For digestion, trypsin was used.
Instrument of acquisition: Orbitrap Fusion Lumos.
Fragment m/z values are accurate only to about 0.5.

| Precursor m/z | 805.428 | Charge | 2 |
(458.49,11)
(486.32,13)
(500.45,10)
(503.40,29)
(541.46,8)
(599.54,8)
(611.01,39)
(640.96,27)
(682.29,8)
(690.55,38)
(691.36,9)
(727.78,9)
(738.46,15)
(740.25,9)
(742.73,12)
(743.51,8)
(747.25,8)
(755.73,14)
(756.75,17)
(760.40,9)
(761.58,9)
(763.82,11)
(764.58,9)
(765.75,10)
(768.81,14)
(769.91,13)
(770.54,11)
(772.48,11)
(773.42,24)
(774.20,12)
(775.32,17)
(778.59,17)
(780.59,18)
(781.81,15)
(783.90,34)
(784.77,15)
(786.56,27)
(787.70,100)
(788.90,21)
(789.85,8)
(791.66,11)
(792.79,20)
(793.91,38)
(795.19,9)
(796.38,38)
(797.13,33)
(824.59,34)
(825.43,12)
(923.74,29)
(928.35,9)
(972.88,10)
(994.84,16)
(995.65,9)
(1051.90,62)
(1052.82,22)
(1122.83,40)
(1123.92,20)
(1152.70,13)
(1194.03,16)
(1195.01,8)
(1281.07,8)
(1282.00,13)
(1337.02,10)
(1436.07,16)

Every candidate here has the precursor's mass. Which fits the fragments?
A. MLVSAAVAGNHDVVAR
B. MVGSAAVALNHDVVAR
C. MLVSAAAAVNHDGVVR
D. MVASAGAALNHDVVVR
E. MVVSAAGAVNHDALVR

E: MVVSAAGAVNHDALVR. The number of matched b and y ions is 4 for A, 6 for B, 6 for C, 6 for D and 15 for E.

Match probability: 0.99
Marked peaks: y4 = 458.49; b6-H2O = 541.46; b7-NH3 = 599.54; y14++ = 690.55; y15++ = 740.25; b9 = 786.56; p-H2O++ = 796.38; y7 = 824.59; y7 iso1 = 825.43; y8 = 923.74; y9 = 994.84; y9 iso1 = 995.65; y10 = 1051.90; y10 iso1 = 1052.82; y11 = 1122.83; y11 iso1 = 1123.92; b12 = 1152.70; y12 = 1194.03; y12 iso1 = 1195.01; y13 = 1281.07; b14 = 1337.02; b15 = 1436.07